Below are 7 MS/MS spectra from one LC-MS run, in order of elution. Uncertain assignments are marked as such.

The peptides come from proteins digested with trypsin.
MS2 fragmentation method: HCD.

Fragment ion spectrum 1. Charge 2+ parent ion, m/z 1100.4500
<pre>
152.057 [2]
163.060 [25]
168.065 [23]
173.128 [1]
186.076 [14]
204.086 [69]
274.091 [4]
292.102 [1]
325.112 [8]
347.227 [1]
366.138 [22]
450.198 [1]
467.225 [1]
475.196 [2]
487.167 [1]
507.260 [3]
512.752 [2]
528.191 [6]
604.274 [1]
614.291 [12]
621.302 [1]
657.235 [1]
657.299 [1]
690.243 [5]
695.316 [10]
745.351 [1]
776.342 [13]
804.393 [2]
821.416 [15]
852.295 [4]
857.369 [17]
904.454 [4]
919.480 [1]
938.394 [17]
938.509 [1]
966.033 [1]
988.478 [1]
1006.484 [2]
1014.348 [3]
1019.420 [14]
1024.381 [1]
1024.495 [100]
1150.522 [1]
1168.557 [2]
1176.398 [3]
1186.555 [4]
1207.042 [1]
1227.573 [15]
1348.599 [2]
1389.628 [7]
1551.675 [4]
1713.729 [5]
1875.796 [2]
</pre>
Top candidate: SLNC[Carbamidomethyl]TVK with an N-glycan of about 1378 Da, composition not settled
Assignment confidence: 90%
Alternative assignments: n/a
Labelled peaks:
mz,ion
168.065,oxonium HexNAc-2H2O
173.128,a2
186.076,oxonium HexNAc-H2O
204.086,oxonium HexNAc
347.227,y3
366.138,oxonium HexHexNAc
475.196,b4
507.260,y4
512.752,Y1++
528.191,oxonium Hex2HexNAc
604.274,y5-NH3
614.291,Y2++
621.302,y5
657.299,b6-H2O
695.316,Y3++
776.342,Y4++
821.416,Y0
857.369,Y5++
1024.495,Y1
1227.573,Y2
1389.628,Y3
1551.675,Y4
1713.729,Y5

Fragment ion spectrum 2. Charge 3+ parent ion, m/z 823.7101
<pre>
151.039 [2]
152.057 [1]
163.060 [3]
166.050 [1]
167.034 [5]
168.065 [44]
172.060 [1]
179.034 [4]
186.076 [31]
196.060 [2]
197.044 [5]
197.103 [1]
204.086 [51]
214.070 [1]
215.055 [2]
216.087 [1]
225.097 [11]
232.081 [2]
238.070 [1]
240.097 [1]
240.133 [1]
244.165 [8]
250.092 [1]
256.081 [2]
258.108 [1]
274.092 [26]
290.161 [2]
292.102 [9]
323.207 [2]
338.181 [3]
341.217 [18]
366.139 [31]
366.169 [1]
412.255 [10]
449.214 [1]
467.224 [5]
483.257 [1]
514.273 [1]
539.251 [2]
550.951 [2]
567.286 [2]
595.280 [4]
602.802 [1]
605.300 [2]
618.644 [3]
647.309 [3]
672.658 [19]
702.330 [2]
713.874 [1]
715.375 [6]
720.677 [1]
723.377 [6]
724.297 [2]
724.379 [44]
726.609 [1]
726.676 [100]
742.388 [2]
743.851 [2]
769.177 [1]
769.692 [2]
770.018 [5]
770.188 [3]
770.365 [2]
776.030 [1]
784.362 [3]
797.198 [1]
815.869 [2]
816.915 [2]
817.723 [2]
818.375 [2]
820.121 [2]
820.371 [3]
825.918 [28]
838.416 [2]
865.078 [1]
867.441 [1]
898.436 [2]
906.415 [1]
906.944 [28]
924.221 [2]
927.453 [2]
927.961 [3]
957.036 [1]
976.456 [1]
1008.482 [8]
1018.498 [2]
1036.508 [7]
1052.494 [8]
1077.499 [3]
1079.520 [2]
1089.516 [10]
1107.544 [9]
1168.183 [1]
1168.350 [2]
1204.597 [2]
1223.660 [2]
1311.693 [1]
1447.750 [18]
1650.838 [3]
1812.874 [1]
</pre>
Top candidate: HSLEQKPTDAPPK + O-linked sugar of composition HexNAc2Hex2NeuAc1 (+1021.360 Da) (site open)
Assignment confidence: 90%
Alternative assignments: n/a
Labelled peaks:
mz,ion
168.065,oxonium HexNAc-2H2O
186.076,oxonium HexNAc-H2O
197.103,a2
204.086,oxonium HexNAc
225.097,b2
240.097,int(EQ-H2O)
244.165,y2
258.108,int(EQ)
274.092,oxonium NeuAc-H2O
292.102,oxonium NeuAc
323.207,y3-H2O
338.181,b3
341.217,y3
366.139,oxonium HexHexNAc
412.255,y4
449.214,b4-H2O
467.224,b4
483.257,Y0+++
550.951,Y1+++
567.286,a5
595.280,b5
602.802,b11++
723.377,b6
724.379,Y0++
825.918,Y1++
1018.498,b9-H2O
1036.508,b9
1107.544,b10
1204.597,b11
1223.660,y11
1447.750,Y0
1650.838,Y1

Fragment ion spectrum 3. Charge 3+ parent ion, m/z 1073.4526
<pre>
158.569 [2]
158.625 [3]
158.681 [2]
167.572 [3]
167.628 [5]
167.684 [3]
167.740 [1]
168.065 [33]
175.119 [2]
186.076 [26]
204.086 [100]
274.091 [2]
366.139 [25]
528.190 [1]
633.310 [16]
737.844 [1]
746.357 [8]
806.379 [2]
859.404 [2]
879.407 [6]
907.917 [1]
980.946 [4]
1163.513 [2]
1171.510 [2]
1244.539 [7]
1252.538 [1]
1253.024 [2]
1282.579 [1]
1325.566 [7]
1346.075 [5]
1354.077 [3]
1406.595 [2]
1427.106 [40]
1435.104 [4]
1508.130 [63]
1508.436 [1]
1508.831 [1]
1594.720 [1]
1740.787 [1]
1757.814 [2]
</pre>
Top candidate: no reliable match

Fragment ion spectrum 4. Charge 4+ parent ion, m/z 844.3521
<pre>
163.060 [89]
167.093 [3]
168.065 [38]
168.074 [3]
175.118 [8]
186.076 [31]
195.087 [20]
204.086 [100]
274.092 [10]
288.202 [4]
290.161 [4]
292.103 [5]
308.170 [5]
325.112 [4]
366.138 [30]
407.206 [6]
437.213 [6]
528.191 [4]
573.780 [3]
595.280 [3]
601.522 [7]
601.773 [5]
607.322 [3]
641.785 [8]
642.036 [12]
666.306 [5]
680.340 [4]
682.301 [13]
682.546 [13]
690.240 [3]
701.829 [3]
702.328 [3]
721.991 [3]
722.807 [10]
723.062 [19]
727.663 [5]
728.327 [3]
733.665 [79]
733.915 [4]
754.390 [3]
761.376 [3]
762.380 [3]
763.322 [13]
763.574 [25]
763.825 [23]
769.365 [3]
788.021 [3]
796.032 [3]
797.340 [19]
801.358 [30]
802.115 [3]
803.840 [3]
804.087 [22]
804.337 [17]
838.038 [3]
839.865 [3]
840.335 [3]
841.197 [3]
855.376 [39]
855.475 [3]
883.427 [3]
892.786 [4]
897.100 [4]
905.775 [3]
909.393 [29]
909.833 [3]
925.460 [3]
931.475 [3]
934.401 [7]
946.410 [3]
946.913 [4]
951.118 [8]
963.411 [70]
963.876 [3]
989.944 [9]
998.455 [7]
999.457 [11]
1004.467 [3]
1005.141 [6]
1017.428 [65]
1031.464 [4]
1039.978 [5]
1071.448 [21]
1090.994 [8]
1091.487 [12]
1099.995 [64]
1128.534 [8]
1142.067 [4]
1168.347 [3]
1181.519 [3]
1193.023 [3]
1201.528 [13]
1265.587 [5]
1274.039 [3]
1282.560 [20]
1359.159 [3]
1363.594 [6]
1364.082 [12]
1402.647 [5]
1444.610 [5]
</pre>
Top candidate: HGLESASDHHGNFSITMR plus an N-glycan near 1378 Da; its composition is open
Assignment confidence: 90%
Alternative assignments: n/a
Labelled peaks:
mz,ion
167.093,a2
168.065,oxonium HexNAc-2H2O
175.118,y1
186.076,oxonium HexNAc-H2O
195.087,b2
204.086,oxonium HexNAc
290.161,b3-H2O
308.170,b3
366.138,oxonium HexHexNAc
407.206,y3
437.213,b4
528.191,oxonium Hex2HexNAc
595.280,b6
607.322,y5
641.785,Y3++++
642.036,Y3++++ iso1
682.301,Y4++++
682.546,Y4++++ iso1
722.807,Y5++++
723.062,Y5++++ iso1
728.327,y13-NH3++
733.665,Y1+++
754.390,y6
797.340,b8
801.358,Y2+++
855.376,Y3+++
909.393,Y4+++
925.460,y8
934.401,b9
963.411,Y5+++
998.455,Y0++
1071.448,b10
1099.995,Y1++
1201.528,Y2++
1282.560,Y3++
1363.594,Y4++
1444.610,Y5++

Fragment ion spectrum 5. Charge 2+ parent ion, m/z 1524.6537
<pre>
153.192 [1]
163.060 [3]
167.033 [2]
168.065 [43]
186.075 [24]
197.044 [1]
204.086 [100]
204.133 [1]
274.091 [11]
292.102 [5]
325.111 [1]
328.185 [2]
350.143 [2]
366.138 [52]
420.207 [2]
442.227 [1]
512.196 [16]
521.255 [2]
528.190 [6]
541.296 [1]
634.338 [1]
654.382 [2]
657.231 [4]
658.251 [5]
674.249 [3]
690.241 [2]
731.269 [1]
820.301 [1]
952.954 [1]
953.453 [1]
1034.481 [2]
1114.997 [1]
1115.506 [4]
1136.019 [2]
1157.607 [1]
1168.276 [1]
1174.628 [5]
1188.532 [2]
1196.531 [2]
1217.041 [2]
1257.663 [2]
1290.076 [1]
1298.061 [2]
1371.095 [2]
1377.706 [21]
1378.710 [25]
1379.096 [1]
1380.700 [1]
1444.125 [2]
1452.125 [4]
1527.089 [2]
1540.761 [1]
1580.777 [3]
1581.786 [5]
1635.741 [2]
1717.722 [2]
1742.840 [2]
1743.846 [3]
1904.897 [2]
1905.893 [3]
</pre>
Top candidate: IVDVNLTSEGK, glycosylated (about 1874 Da of glycan, composition uncertain)
Assignment confidence: 90%
Alternative assignments: n/a
Labelled peaks:
mz,ion
168.065,oxonium HexNAc-2H2O
186.075,oxonium HexNAc-H2O
204.086,oxonium HexNAc
204.133,y2
328.185,b3
366.138,oxonium HexHexNAc
420.207,y4
442.227,int(DVNL)
512.196,oxonium HexHexNAcFuc
521.255,y5
528.190,oxonium Hex2HexNAc
541.296,b5
634.338,y6
654.382,b6
952.954,Y4++
953.453,Y4++ iso1
1174.628,Y0
1377.706,Y1
1378.710,Y1 iso1
1580.777,Y2
1742.840,Y3
1743.846,Y3 iso1
1904.897,Y4
1905.893,Y4 iso1

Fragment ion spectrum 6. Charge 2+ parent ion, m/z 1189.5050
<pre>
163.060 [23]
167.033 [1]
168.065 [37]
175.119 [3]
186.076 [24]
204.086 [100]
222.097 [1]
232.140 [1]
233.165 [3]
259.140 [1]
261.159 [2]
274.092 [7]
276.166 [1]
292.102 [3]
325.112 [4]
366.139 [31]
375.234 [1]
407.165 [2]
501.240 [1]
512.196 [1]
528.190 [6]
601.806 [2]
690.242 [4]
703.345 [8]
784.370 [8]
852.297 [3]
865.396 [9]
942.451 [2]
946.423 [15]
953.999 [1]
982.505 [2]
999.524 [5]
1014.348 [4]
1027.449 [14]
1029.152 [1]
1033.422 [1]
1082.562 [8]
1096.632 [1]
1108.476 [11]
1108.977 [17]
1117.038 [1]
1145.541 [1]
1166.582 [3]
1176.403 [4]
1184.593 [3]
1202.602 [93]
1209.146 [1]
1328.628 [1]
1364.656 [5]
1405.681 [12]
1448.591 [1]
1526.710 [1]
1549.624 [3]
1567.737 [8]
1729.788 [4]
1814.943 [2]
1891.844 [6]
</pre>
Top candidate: FLSYNVTR with an N-glycan of about 1378 Da, composition not settled
Assignment confidence: 90%
Alternative assignments: n/a
Labelled peaks:
mz,ion
168.065,oxonium HexNAc-2H2O
175.119,y1
186.076,oxonium HexNAc-H2O
204.086,oxonium HexNAc
233.165,a2
259.140,y2-NH3
261.159,b2
276.166,y2
366.139,oxonium HexHexNAc
375.234,y3
528.190,oxonium Hex2HexNAc
601.806,Y1++
703.345,Y2++
784.370,Y3++
865.396,Y4++
946.423,Y5++
999.524,Y0
1202.602,Y1
1405.681,Y2
1567.737,Y3
1729.788,Y4
1891.844,Y5

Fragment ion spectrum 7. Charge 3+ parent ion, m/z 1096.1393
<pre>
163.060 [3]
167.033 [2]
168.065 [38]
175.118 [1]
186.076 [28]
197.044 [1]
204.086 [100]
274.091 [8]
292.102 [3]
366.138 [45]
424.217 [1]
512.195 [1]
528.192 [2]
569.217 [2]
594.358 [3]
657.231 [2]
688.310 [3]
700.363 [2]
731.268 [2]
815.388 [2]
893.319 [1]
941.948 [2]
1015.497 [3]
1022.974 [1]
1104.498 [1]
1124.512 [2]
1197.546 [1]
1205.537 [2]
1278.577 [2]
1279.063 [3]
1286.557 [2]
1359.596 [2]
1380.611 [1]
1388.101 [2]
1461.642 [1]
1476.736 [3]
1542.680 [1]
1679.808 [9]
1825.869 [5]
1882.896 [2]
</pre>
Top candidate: YANITVDYLYNK, glycosylated (about 1810 Da of glycan, composition uncertain)
Assignment confidence: 90%
Alternative assignments: n/a
Labelled peaks:
mz,ion
168.065,oxonium HexNAc-2H2O
186.076,oxonium HexNAc-H2O
204.086,oxonium HexNAc
366.138,oxonium HexHexNAc
424.217,y3
512.195,oxonium HexHexNAcFuc
528.192,oxonium Hex2HexNAc
700.363,y5
815.388,y6
941.948,Y2++
1015.497,y8
1022.974,Y3++
1476.736,Y0
1679.808,Y1
1825.869,Y1+Fuc
1882.896,Y2